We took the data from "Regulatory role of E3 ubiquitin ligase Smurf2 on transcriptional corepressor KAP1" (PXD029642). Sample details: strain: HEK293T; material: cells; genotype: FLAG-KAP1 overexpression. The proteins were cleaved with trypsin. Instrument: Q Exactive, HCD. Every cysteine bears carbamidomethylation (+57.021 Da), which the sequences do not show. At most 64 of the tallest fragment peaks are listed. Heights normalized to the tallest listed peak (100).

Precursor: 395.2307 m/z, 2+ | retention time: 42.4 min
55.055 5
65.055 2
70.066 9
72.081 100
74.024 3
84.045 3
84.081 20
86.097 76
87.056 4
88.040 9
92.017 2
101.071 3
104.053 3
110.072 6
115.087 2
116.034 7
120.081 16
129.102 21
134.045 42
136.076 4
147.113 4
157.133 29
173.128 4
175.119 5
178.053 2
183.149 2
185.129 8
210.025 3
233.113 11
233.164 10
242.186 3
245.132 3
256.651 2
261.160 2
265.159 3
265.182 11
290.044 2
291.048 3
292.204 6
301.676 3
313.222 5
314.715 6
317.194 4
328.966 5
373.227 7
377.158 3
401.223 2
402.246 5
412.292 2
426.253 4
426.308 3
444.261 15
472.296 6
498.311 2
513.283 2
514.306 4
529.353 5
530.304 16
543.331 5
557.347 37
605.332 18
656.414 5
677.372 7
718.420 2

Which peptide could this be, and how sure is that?
ALKMIVD [0.98]

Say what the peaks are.
72.081 imm. V, 84.081 imm. K-NH3, 86.097 imm. L/I, 88.040 imm. D, 104.053 imm. M, 116.034 y1-H2O, 134.045 y1, 157.133 a2, 185.129 b2, 233.113 y2, 242.186 int. LK, 245.132 int. MI, 313.222 b3, 373.227 int. LKM, 426.253 b4-H2O, 444.261 b4, 472.296 int. KMIV, 529.353 a5, 557.347 b5, 605.332 y5, 656.414 b6, 718.420 y6